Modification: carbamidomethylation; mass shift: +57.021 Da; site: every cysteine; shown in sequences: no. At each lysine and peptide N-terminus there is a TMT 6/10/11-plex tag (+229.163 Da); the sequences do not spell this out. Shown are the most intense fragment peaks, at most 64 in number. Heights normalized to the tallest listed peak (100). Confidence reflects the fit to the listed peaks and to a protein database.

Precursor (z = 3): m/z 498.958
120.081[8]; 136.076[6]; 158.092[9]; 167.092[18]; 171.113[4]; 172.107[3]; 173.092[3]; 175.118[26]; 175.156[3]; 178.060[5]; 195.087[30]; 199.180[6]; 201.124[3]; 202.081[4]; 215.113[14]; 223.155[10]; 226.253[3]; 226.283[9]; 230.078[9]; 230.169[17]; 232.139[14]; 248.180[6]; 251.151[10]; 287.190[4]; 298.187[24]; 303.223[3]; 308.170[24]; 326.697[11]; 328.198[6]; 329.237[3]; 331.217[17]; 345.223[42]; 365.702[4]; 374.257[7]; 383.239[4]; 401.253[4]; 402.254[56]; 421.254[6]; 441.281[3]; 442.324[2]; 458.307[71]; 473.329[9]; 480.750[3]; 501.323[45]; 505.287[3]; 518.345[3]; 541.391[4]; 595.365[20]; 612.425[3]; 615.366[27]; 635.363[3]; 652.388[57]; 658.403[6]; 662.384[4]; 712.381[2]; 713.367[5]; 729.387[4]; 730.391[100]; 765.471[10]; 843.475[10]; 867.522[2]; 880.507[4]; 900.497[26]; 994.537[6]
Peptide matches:
#1 TAVNDLGHLLGR (confidence 0.99)
Modified residues: only the fixed ones; Elemental formula: C62[13C]4H112N19[15N]O19; Bond coverage: 11 of 11; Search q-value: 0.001; From protein: Arginine-hydroxylase NDUFAF5, mitochondrial (NDUFAF5, Q5TEU4); Position in protein: 220-231; Protein's organism: Homo sapiens; Specificity: one end was not made by the enzyme
What each peak is: y1 +R = 175.12, y2 +G = 232.14, y3 +L = 345.22, y4 +L = 458.31, y5 +H = 595.37, y5 2+ = 298.19, y6 +G = 652.39, y6 2+ = 326.70, y7 +L = 765.47, y7 2+ = 383.24, y9 +ND = 994.54, b1 +T = 331.22, b2 +A = 402.25, b3 +V = 501.32, b4 +N = 615.37, b5 +D = 730.39, b6 +L = 843.48, b7 +G = 900.50, y1-NH3 = 158.09, y2-NH3 = 215.11, y3-NH3 = 328.20, y4-NH3 = 441.28, y6-NH3 = 635.36, b5-H2O = 712.38, b5-NH3 = 713.37, a1 = 303.22, a2 = 374.26, a3 = 473.33, int GH-CO = 167.09, int AV = 171.11, int GH = 195.09, int ND-CO = 202.08, int HL-CO = 223.16, int ND = 230.08, int HL = 251.15, int LGH = 308.17, int LGHL = 421.25, tag ion = 230.17

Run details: The specimen is from Homo sapiens. Experimental condition: strain: SaOS-2; material: osteosarcoma cells; tmt mix: MST4 overexpression and empty vector control, three replicates each. Digest: trypsin. Fragment spectra were generated by HCD and measured on Orbitrap Fusion.